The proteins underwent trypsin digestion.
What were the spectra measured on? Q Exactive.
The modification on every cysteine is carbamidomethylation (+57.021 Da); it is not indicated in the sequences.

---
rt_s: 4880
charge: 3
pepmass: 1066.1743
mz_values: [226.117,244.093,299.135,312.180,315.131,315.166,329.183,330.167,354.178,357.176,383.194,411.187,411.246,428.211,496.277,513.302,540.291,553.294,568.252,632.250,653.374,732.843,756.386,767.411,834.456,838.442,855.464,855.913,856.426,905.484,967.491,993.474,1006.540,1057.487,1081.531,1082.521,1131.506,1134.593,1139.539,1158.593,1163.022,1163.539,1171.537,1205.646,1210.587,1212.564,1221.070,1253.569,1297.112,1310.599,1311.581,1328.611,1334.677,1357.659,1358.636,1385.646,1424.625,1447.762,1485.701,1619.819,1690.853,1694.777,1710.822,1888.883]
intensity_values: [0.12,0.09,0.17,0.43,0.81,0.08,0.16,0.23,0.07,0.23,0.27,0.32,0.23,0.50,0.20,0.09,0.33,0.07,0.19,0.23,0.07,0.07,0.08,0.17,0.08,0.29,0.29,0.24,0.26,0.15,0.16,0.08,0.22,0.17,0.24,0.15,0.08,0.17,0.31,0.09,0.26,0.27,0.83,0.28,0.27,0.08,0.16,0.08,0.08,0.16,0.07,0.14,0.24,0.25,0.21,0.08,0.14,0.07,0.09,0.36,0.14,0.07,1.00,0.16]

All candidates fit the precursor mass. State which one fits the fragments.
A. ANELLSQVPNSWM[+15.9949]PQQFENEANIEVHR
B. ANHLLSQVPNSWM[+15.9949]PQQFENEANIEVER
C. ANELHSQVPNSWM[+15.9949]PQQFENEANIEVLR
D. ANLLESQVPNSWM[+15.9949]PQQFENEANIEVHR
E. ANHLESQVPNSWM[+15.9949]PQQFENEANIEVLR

It's A: ANELLSQVPNSWM[+15.9949]PQQFENEANIEVHR.

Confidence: very high, 98%
Peak annotations: y2 312.180 | y3 411.246 | y4 540.291 | y5 653.374 | y6 767.411 | y7 838.442 | y8 967.491 | y9 1081.531 | y10 1210.587 | y11 1357.659 | y12 1485.701 | y14 1710.822 | y14++ 855.913 | y19++ 1171.537 | y20++ 1221.070 | y22++ 1328.611 | b3 315.131 | b4 428.211 | b7 756.386 | b8 855.464 | y17-NH3++ 1057.487 | y19-CH4SO++ 1139.539 | y19-NH3++ 1163.022 | y20-NH3++ 1212.564 | b4-NH3 411.187 | b15-NH3 1694.777 | internal PQ 226.117 | internal NE 244.093 | internal PNS 299.135 | internal SQV 315.166 | internal LSQ 329.183 | internal PQQ 354.178 | internal NEL 357.176 | internal PNSWM[+15.9949] 632.250